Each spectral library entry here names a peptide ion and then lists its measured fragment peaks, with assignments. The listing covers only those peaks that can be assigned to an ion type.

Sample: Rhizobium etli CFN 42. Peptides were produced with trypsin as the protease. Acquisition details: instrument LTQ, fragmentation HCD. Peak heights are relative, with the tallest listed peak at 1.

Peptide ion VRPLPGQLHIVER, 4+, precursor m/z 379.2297
(110.072 0.60) immonium H
(158.093 0.18) y1-NH3
(175.119 0.96) y1
(186.088 0.30) internal GQ
(223.156 0.19) internal LH-CO
(239.151 0.96) b2-NH3
(251.151 0.22) internal LH
(256.178 0.46) b2
(283.141 0.43) internal PGQ
(327.191 0.51) y5++
(353.230 0.19) b3
(383.734 0.18) y6++
(403.231 0.61) y3
(438.319 0.80) a4
(466.315 0.94) b4
(476.273 0.60) y8++
(516.315 0.81) y4
(524.800 0.39) y9++
(653.375 1.00) y5
(766.458 0.50) y6
(951.547 0.18) y8
Assignment confidence: 0.99

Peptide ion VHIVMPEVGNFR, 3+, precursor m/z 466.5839
(110.072 0.30) immonium H
(120.081 0.74) immonium F
(175.119 0.36) y1
(237.135 0.32) b2
(350.220 0.47) b3
(449.288 0.43) b4
(481.260 0.10) internal HIVM
(493.253 1.00) y4
(580.329 0.61) b5
(592.321 0.62) y5
(703.354 0.19) y6-H2O
(721.364 0.19) y6
(806.425 0.14) b7
(818.416 0.17) y7
Assignment confidence: 0.99

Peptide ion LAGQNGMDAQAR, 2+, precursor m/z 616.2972
(157.134 0.29) a2
(175.120 0.14) y1
(185.129 0.32) b2
(186.088 0.19) internal GQ
(242.151 0.06) b3
(243.110 0.05) internal QN
(246.157 0.13) y2
(257.125 0.07) internal AGQ
(370.210 0.07) b4
(374.216 0.13) y3
(445.253 0.34) y4
(486.721 0.10) y9-H2O++
(515.724 0.13) y10-NH3++
(560.281 0.47) y5
(691.321 0.22) y6
(748.343 0.72) y7
(845.359 0.16) y8-NH3
(862.386 1.00) y8
(973.419 0.07) y9-NH3
(990.443 0.08) y9
(1030.440 0.12) y10-NH3
(1047.466 0.57) y10
(1118.504 0.14) y11
Assignment confidence: 0.99